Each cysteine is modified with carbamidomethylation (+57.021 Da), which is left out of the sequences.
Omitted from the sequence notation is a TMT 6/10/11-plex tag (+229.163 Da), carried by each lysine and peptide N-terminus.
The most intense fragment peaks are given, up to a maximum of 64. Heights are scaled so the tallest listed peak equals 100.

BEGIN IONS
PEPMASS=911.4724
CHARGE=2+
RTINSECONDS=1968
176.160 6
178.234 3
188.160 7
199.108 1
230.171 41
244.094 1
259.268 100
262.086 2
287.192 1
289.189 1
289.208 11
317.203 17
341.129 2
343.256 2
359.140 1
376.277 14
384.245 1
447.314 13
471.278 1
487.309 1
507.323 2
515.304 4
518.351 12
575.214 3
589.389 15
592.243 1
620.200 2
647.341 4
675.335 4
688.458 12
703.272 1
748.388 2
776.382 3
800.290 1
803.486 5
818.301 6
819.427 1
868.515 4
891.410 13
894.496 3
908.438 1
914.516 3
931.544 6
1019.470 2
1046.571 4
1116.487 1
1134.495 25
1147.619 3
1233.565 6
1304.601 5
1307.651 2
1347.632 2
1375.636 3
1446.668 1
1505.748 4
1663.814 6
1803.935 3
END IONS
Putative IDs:
1. SPTCTDQDVAAAK, probability 0.99
Backbone bonds with an ion: 11 of 12; From protein: Manganese-dependent inorganic pyrophosphatase (ppaC, P37487); Protein positions: 155-167; Taxon: Bacillus subtilis; Precursor neutral mass: 1820.930 Da
Peak assignments:
int(PT): 199.11
whole tag: 230.17
int(DQ): 244.09
int(TC): 262.09
a1: 289.21
b1: 317.20
int(PTC-H2O): 341.13
int(PTC): 359.14
y1: 376.28
y2: 447.31
a3: 487.31
b3: 515.30
y3: 518.35
int(PTCTD): 575.21
y4: 589.39
a4: 647.34
b4: 675.34
y5: 688.46
int(PTCTDQ): 703.27
a5: 748.39
b5: 776.38
y6: 803.49
b6: 891.41
y7-NH3: 914.52
y7: 931.54
b7: 1019.47
y8: 1046.57
b8-H2O: 1116.49
b8: 1134.50
y9: 1147.62
b9: 1233.57
b10: 1304.60
y10: 1307.65
b11: 1375.64
b12: 1446.67
y12: 1505.75

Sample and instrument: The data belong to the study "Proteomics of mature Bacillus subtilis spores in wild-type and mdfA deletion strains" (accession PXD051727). This one is from Bacillus subtilis PY79. The proteins had been digested by trypsin. Mass spectrometer used: Orbitrap Fusion.